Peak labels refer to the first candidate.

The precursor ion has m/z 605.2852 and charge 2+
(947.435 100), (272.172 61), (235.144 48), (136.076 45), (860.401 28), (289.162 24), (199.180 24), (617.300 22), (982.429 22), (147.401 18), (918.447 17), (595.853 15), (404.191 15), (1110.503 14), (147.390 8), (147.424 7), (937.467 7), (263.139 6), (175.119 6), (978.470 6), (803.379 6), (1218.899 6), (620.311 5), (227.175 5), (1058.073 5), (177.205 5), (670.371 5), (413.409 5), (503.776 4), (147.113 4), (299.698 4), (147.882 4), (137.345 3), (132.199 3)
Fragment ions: {"175.119": "y1+ +R", "289.162": "y2+ +N", "404.191": "y3+ +D", "617.300": "y5+ +NV", "803.379": "y6+ +W", "860.401": "y7+ +G", "947.435": "y8+ +S", "1110.503": "y9+ +Y", "263.139": "b2+ +VY", "235.144": "a2+", "136.076": "imm Y"}
Likeliest peptide: VYSGWNVDNR 99%
Molecular formula: C53H76N16O17
Monoisotopic mass: 1208.5574 Da
Matched intensity: 56%
Precursor neutral mass: 1208.556 Da
Order not fixed by the main ion series: N6-V7

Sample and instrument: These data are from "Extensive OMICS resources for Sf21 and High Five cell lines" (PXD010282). Species in the dataset: Spodoptera frugiperda and Trichoplusia ni. Recorded for this sample: strain: High Five; material: cells; extract: tryptic peptides, high pH reversed-phase prefractionated; method: MaxQuant Andromeda peak list, HCD FTMS. Digested with trypsin. Charge deconvolution was applied to those fragments whose charge was readable.